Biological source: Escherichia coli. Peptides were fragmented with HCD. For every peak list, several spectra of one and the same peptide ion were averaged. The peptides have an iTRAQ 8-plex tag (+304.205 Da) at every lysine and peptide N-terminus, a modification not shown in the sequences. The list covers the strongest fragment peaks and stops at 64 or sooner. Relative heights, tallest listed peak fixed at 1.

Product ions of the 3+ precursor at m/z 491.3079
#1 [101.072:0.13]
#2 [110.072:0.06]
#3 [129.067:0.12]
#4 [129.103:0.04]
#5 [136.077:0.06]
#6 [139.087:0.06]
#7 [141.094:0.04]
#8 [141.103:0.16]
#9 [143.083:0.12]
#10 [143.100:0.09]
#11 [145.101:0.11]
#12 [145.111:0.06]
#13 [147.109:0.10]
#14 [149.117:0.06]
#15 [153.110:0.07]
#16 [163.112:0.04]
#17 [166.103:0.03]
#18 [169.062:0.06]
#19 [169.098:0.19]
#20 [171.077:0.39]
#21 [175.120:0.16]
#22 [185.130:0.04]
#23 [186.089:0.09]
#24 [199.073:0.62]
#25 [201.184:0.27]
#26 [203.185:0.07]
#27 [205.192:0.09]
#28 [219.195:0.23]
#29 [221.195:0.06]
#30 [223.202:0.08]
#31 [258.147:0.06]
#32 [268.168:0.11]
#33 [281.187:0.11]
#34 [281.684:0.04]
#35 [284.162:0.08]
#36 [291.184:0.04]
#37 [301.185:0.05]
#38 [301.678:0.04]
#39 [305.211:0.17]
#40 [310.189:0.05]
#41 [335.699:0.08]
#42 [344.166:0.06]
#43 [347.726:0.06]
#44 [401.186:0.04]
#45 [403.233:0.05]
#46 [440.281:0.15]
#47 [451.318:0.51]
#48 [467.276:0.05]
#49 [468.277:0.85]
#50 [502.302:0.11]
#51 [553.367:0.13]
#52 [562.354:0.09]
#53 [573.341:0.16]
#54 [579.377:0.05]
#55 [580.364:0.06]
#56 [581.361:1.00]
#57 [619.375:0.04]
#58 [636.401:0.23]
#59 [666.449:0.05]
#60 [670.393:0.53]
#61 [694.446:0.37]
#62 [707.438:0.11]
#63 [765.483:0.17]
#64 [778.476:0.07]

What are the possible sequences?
{"YLIAAGQK": 0.99}

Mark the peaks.
Q immonium (101.072), internal-AG (129.067), Y immonium (136.077), internal-AA (143.083), internal-IA (185.130), internal-GQ (186.089), whole tag (305.211), y3-NH3++ (310.189), a1 (440.281), y1 (451.318), b1 (468.277), a2 (553.367), y2-NH3 (562.354), y2 (579.377), b2 (581.361), y3-NH3 (619.375), y3 (636.401), a3 (666.449), b3 (694.446), y4 (707.438), b4 (765.483), y5 (778.476)